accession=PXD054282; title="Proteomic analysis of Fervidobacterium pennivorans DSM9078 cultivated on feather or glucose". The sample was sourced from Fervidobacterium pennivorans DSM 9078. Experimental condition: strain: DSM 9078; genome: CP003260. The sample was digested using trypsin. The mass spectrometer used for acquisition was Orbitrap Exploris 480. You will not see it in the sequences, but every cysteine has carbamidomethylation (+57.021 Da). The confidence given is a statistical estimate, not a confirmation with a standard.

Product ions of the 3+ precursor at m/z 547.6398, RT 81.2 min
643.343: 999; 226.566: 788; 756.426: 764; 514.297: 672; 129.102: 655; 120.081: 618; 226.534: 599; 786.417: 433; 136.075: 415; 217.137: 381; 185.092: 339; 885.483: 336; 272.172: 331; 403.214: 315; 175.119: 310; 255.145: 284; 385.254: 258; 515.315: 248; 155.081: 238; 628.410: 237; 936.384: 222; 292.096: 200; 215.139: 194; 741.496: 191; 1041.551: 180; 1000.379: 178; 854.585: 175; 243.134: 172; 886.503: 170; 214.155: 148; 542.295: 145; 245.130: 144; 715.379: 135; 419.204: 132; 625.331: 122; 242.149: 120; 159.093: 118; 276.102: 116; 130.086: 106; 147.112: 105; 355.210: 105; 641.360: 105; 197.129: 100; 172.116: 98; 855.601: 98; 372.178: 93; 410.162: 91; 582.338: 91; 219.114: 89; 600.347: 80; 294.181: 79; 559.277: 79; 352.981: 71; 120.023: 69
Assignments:
- 175.119: y1 +R
- 272.172: y2 +P
- 385.254: y3 +I
- 514.297: y4 +E
- 643.343: y5 +E
- 756.426: y6 +L
- 1041.551: y9 +DAV
- 245.130: b2 +ML
- 600.347: b5 +NKL
- 715.379: b6 +D
- 786.417: b7 +A
- 885.483: b8 +V
- 255.145: y2-NH3
- 625.331: y5-H2O
- 582.338: b5-H2O
- 217.137: a2
- 215.139: int. LE-CO
- 243.134: int. LE
- 372.178: int. LEE
Potential peptides:
  MLNKLDAVLEEIPR 0.99
Modifications: none; Formula: C72H125N19O22S; Theoretical neutral mass: 1639.8967 Da; Bond coverage: 10 of 13; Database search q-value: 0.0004; Protein: Pyruvate/oxaloacetate carboxyltransferase (Ferpe_2028, H9UEY2); Location: 314-327; Organism: Fervidobacterium pennivorans; Neutral mass: 1639.898 Da; Order not fixed by the main ion series: M1-L2, N3-L5